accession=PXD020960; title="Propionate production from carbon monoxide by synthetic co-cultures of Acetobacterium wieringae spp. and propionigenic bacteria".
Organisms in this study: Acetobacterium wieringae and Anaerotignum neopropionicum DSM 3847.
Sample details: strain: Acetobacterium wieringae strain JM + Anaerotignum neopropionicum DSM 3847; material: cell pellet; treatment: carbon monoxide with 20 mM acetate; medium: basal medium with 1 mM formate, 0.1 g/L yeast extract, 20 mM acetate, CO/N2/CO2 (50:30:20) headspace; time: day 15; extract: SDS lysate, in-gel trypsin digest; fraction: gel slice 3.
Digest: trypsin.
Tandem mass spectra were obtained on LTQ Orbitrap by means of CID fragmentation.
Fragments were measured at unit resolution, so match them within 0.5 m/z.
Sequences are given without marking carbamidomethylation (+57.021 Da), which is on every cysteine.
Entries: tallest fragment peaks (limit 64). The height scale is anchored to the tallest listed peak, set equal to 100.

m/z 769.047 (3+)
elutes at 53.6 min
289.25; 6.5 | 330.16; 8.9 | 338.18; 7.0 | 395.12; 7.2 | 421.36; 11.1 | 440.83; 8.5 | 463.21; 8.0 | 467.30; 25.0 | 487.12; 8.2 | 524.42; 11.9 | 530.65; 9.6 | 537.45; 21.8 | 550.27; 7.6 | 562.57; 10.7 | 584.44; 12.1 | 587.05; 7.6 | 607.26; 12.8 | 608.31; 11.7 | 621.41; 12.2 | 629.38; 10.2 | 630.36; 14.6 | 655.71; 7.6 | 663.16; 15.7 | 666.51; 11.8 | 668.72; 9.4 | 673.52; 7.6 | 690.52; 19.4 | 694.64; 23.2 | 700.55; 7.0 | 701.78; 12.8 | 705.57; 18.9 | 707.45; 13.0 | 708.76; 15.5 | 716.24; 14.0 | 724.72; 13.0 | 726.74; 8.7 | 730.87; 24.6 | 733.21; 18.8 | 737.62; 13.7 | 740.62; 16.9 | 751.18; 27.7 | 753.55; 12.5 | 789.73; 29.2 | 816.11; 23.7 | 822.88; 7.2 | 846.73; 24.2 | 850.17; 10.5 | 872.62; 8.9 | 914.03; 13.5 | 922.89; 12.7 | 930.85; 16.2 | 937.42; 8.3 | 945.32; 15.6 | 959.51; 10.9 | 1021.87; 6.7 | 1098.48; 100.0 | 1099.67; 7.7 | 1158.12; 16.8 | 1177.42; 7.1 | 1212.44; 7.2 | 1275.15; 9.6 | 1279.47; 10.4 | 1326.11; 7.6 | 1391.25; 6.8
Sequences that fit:
#1 EMAEFGPDWIVAIGGGSALDAAK	90%
Mods: none
Calculated mass: 2304.1096 Da
Share of listed intensity explained: 9%
Bond coverage: 5 of 22
Protein: Iron-containing alcohol dehydrogenase (FXB42_01820, A0A5D0WWM4)
Residues the ladder does not order: E1-E4, F5-A12, I13-G14, S17-D20, A21-K23
Ion assignments:
289.25  y3+
338.18  y7++
395.12  y9++
629.38  b11-H2O++
816.11  b16++
922.89  y19++
959.51  y11+